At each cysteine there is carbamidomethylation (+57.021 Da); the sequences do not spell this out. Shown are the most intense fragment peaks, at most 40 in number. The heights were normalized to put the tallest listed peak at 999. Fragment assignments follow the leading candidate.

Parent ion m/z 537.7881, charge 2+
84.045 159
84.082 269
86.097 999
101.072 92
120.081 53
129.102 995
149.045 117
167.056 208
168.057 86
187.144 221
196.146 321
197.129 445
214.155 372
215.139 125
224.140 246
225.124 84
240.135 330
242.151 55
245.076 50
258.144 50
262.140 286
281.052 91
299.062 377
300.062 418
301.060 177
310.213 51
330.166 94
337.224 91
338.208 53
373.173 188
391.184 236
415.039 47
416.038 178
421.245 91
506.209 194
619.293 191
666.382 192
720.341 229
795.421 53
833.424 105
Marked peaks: 262.140 is y2 +KD | 391.184 is y3 +E | 506.209 is y4 +D | 619.293 is y5 +L | 720.341 is y6 +T | 833.424 is y7 +L | 242.151 is b2 +QL | 373.173 is y3-H2O | 224.140 is b2-H2O | 225.124 is b2-NH3 | 337.224 is b3-H2O | 338.208 is b3-NH3 | 666.382 is b6-H2O | 795.421 is b7-H2O | 101.072 is a1 | 214.155 is a2 | 187.144 is LT-CO internal | 197.129 is LT-H2O internal | 215.139 is LT internal | 240.135 is EK-H2O internal | 245.076 is DE internal | 258.144 is EK internal | 330.166 is TLD internal | 84.045 is imm. E-H2O | 84.082 is imm. K-NH3 | 86.097 is imm. L/I
Top candidate: QLLTLDEKD (0.99)
Matched intensity: 63%; Protein: 40S ribosomal protein S9 (SMACR_05394, A0A8S8ZKU2); Protein's organism: Sordaria macrospora; Measured neutral mass: 1073.562 Da; Residues the ladder does not order: Q1-L2, K8-D9

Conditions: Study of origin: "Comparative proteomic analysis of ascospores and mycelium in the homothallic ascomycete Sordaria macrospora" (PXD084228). This one is from Sordaria macrospora. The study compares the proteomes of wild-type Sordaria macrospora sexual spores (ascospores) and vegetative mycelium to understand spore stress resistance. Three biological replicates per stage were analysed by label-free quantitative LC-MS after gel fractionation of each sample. Sample conditions: genotype: wild type; medium: SWG medium. Digested with trypsin. MS instrument: Q Exactive HF | fragmentation: HCD.